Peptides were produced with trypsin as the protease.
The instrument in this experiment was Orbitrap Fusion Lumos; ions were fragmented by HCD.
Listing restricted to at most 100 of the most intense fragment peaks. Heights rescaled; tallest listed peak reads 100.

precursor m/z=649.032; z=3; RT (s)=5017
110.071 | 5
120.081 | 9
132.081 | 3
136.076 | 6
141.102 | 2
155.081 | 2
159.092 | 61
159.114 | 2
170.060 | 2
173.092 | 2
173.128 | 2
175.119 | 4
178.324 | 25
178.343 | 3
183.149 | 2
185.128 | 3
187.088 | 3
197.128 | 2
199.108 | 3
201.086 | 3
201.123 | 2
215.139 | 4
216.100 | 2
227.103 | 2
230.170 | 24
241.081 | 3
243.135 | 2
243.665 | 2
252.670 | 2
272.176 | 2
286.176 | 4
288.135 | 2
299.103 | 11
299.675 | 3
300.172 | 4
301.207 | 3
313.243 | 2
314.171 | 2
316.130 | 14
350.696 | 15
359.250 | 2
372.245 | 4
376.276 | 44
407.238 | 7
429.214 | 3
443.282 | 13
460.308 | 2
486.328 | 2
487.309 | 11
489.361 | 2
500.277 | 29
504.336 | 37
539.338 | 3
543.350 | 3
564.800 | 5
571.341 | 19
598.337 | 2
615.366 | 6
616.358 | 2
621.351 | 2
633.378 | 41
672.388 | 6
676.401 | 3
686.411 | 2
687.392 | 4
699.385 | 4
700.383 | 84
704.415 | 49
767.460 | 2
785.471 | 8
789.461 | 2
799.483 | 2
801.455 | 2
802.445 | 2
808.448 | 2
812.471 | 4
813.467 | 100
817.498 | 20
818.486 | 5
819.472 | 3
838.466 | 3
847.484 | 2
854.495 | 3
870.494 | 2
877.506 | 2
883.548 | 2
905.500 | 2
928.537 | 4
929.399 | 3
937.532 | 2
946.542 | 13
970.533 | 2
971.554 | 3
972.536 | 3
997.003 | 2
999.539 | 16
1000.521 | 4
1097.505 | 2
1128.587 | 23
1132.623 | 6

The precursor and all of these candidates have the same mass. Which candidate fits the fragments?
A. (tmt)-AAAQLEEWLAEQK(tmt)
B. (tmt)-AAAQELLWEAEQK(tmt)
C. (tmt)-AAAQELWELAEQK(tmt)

Option C, (tmt)-AAAQELWELAEQK(tmt). Number of matched b and y ions: 13 for A, 12 for B and 16 for C.

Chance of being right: 0.99
Peak identities: 376.276 = y1 | 504.336 = y2 | 252.670 = y2^2 | 633.378 = y3 | 704.415 = y4 | 817.498 = y5 | 946.542 = y6 | 1132.623 = y7 | 301.207 = b1 | 372.245 = b2 | 443.282 = b3 | 571.341 = b4 | 700.383 = b5 | 813.467 = b6 | 999.539 = b7 | 1128.587 = b8 | 359.250 = y1-NH3 | 487.309 = y2-NH3 | 615.366 = y3-H2O | 687.392 = y4-NH3 | 799.483 = y5-H2O | 928.537 = y6-H2O | 543.350 = a4 | 672.388 = a5 | 785.471 = a6 | 971.554 = a7 | 173.092 = int(AE-CO) | 185.128 = int(LA) | 201.086 = int(AE) | 215.139 = int(EL-CO) | 243.135 = int(EL) | 272.176 = int(LW-CO) | 288.135 = int(WE-CO) | 300.172 = int(LW) | 314.171 = int(ELA) | 316.130 = int(WE) | 429.214 = int(ELW) | 159.092 = imm. W | 230.170 = tag ion